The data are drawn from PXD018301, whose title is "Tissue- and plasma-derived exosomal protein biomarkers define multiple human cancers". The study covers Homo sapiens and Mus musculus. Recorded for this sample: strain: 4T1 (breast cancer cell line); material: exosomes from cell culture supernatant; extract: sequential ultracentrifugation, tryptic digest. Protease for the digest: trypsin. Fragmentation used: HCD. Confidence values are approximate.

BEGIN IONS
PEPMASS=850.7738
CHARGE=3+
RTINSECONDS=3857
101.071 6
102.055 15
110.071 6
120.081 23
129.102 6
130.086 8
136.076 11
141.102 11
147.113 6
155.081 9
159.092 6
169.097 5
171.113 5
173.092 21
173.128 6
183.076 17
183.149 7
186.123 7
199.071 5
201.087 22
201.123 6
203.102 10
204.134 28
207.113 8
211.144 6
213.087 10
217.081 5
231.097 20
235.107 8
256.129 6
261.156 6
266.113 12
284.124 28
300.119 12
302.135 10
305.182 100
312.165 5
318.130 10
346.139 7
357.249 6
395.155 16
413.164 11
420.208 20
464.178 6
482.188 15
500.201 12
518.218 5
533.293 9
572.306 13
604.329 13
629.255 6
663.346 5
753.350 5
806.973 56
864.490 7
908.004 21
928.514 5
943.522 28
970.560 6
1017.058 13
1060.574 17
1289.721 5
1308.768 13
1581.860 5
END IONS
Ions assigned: a1 102.055 | imm F 120.081 | imm Y 136.076 | int VA 171.113 | a2 173.092 | b2-H2O 183.076 | int PI-CO 183.149 | y1-H2O 186.123 | int ES-H2O 199.071 | b2 201.087 | int TE-CO 203.102 | y1 204.134 | int SF-CO 207.113 | int PI 211.144 | int DP 213.087 | int ES 217.081 | int TE 231.097 | int SF 235.107 | b3-H2O 284.124 | int SDP 300.119 | b3 302.135 | y2 305.182 | int TES 318.130 | b4-H2O 413.164 | y3 420.208 | b5-H2O 500.201 | y4 533.293 | y5 604.329 | y14 2+ 806.973 | y15 2+ 864.490 | y16 2+ 908.004 | y17 2+ 943.522 | y9 970.560 | y18 2+ 1017.058 | y19 2+ 1060.574 | y11 1289.721
Assignment: EATESFASDPILYRPVAVALDTK[+57.0215] (50%) or EATESFASDPILYRPVAVALD[+57.0215]TK (5%)
Same sequence; the site is what is uncertain.
Measured neutral mass: 2549.300 Da